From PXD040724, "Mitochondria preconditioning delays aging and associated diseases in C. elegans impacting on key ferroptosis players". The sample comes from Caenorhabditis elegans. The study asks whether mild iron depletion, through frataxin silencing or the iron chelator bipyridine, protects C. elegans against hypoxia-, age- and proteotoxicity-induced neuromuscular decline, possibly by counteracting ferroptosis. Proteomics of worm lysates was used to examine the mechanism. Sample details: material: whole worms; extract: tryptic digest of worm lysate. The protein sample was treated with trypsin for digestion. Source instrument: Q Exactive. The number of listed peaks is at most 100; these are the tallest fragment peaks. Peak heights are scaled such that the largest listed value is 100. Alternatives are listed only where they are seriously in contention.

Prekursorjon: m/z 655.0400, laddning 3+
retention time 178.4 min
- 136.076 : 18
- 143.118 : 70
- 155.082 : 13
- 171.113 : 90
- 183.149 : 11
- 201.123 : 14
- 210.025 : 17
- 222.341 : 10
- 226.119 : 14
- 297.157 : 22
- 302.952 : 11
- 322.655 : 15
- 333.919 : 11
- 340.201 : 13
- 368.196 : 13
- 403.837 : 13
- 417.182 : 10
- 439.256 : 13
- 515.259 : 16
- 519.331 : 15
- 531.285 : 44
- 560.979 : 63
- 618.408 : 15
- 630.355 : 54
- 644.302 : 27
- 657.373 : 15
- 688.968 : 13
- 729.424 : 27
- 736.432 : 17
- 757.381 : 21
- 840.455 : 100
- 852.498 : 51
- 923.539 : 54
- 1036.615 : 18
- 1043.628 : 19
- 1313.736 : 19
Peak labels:
519.331  y4+
618.408  y5+
852.498  y7+
923.539  y8+
1036.615  y9+
840.455  y16++
171.113  b2+
143.118  a2+
155.082  internal-PG
226.119  internal-PGA
297.157  internal-PGAA
515.259  internal-PGAAAF
136.076  immonium Y
Leading candidate: AVLPGAAAFEIAAYVMLKK 90%
Elemental formula: C93H151N21O23S; Calculated mass: 1962.1012 Da; Precursor error: -1.6 ppm; Matched intensity: 51%; Species: Caenorhabditis elegans; Residues whose order the peaks leave open: A1-V2, P4-E10, A13-Y14, M16-K19